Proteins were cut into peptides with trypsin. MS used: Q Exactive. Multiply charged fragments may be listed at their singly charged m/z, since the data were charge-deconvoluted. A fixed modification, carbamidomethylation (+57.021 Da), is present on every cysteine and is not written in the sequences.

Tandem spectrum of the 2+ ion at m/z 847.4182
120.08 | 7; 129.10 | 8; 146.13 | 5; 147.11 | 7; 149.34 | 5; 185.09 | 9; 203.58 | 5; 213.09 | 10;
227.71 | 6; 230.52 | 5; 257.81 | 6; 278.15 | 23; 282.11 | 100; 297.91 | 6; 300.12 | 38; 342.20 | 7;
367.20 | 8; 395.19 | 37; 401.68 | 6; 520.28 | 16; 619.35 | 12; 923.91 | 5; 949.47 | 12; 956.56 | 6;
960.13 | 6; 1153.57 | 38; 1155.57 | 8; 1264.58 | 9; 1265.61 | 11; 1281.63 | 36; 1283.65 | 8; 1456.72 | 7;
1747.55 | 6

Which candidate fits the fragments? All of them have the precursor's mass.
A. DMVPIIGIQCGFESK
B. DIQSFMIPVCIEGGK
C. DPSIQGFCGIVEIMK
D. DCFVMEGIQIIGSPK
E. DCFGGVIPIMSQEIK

DPSIQGFCGIVEIMK, listed as C. b and y ions matched: 1 for A, 1 for B, 9 for C, 1 for D and 1 for E.

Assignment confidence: 99%
Identified fragments: b3-18 = 282.11; y10 = 1153.57; b3 = 300.12; b4-18 = 395.19; y11 = 1281.63; y2 = 278.15; y4 = 520.28; y8 = 949.47; y5 = 619.35; b2 = 213.09; a2 = 185.09; y1-18 = 129.10; Imm-F = 120.08; y1 = 147.11; int. IVE = 342.20